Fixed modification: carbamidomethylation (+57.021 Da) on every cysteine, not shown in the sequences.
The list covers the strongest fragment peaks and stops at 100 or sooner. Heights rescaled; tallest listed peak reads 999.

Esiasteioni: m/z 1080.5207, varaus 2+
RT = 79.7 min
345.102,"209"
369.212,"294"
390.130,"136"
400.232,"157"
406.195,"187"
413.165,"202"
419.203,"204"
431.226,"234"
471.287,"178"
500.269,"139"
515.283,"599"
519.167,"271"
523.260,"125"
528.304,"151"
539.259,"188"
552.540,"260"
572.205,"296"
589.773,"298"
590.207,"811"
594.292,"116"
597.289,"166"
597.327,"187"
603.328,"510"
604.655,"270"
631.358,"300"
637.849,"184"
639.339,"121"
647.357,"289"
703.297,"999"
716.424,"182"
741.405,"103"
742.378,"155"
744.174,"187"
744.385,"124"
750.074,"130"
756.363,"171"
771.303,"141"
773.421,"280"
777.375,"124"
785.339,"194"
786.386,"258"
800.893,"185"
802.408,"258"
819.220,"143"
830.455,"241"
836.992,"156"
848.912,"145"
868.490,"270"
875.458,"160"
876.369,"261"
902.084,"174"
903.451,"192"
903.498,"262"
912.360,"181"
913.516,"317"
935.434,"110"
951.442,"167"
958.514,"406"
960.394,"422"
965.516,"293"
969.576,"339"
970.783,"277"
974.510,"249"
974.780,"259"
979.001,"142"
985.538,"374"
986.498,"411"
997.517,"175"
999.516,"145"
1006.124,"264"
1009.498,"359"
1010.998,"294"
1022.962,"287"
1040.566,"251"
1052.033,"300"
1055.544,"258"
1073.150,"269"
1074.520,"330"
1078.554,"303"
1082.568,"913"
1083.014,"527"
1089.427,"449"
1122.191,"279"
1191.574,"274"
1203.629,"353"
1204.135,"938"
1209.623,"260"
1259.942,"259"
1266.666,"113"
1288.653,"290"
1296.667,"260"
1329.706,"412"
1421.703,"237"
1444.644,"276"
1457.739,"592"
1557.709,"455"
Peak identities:
ion	m/z
y5	603.33
y6	716.42
y7	830.46
y8	958.51
y11	1329.71
y12	1457.74
b3	390.13
b4	519.17
b5	590.21
b6	703.30
b8	960.39
b9	1089.43
b12	1444.64
b13	1557.71
y4-NH3	471.29
b5-H2O	572.21
Candidate: (ac)-MESEAIQEELQNLDVELK (near certain, 99%)
Elemental formula: C91H150N22O36S
Monoisotopic mass: 2159.0304 Da
Bonds covered: 11 of 17
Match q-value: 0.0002
Order taken from the database: M1-S3, D14-K18

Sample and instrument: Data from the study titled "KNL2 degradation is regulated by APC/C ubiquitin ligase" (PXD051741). The sample was prepared from Arabidopsis thaliana. The sample: extract: IgG bead affinity purification, in-gel tryptic digest. Proteins were digested with trypsin. The instrument was maXis.